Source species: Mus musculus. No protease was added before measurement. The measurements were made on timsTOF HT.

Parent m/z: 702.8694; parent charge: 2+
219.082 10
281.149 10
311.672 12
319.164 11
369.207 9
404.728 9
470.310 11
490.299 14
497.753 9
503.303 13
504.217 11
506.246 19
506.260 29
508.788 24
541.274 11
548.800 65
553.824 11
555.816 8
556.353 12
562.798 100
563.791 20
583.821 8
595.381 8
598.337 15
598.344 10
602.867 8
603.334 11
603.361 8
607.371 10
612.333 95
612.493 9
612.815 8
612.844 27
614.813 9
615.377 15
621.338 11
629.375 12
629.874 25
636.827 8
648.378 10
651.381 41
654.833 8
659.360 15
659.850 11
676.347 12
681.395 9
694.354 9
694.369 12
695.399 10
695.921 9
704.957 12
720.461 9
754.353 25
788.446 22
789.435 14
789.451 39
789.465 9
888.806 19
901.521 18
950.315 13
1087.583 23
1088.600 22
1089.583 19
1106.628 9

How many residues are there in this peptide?
Residue count: 12.

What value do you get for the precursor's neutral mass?
The m/z less the proton mass (1.00728), all multiplied by 2, is 1403.724 Da.

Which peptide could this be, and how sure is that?
SMVADIHRTLVY, 99%

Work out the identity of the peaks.
  219.082 b(2)
  281.149 y(2)
  470.310 internal RTLV
  504.217 b(5)
  506.260 b(9)++
  508.788 y(8)++
  562.798 b(10)++
  603.334 b(11)-H2O++
  612.333 b(11)++
  651.381 y(5)
  659.360 y(11)++
  694.354 precursor-NH3++
  754.353 b(7)
  788.446 y(6)
  901.521 y(7)
  1087.583 y(9)

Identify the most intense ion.
m/z 562.798 is b(10)++: the first 10 residues (SMVADIHRTL), charge 2+.

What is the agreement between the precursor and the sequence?
The mass error is +0.8 ppm, as the calculated m/z is 702.8688.

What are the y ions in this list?
y2, y5, y6, y7, y8, y9 and y11.